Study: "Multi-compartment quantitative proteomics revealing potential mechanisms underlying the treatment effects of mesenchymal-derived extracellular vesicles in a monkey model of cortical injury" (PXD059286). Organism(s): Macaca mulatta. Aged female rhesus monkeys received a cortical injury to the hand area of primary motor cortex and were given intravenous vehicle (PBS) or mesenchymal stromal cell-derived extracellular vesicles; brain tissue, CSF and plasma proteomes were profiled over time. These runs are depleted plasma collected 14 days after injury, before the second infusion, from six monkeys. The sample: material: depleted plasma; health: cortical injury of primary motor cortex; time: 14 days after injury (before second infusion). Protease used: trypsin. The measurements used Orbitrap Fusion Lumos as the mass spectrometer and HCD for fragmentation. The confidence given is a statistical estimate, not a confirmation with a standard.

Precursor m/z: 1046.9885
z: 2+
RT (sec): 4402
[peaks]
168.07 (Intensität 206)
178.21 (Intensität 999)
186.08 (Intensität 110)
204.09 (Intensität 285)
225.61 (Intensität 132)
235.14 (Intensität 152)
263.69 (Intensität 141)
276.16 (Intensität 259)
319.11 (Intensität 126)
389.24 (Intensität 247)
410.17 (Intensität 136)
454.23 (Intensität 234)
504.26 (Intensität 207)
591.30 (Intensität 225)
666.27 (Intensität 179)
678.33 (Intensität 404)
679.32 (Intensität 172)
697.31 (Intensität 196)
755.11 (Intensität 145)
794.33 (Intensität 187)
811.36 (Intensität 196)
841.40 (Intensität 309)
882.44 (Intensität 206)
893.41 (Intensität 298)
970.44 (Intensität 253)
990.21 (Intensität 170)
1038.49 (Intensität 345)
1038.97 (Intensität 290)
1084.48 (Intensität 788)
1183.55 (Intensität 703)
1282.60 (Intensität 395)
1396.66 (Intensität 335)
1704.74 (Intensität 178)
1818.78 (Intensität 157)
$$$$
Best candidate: (-17.03)-QVKDNENVVNEYSSDLEK
Confidence: confident
Other contenders: n/a
PTMs: cyclisation to pyroglutamate on the N-terminus; Molecular formula: C88H137N23O36; Mass error: +1.3 ppm; Matched intensity: 62%; Cleavages seen: 12 of 17; Neutral mass: 2091.962 Da
Fragment assignments: 276.16 -> y2 | 389.24 -> y3 | 454.23 -> b4 | 504.26 -> y4 | 591.30 -> y5 | 678.33 -> y6 | 697.31 -> b6 | 794.33 -> b7-NH3 | 811.36 -> b7 | 841.40 -> y7 | 893.41 -> b8-NH3 | 970.44 -> y8 | 1038.49 -> parent-NH3++ | 1084.48 -> y9 | 1183.55 -> y10 | 1282.60 -> y11 | 1396.66 -> y12 | 1704.74 -> b15